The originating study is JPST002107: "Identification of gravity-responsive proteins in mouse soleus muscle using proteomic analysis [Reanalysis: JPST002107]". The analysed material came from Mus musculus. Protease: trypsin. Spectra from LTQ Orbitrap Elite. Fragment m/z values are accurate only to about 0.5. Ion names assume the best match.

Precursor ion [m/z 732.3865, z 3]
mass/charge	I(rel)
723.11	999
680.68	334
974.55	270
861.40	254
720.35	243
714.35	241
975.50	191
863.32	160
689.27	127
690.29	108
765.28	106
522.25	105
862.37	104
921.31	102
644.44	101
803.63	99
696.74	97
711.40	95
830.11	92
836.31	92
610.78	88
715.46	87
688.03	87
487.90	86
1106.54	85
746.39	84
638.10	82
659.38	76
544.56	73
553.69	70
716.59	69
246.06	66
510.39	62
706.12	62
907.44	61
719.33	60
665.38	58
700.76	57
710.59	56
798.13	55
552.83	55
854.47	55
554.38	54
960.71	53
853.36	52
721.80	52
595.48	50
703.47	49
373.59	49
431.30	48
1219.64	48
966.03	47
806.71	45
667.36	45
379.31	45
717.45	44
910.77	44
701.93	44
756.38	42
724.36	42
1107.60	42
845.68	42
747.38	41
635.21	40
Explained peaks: -
Rank 1: no reliable match
Precursor neutral mass: 2194.138 Da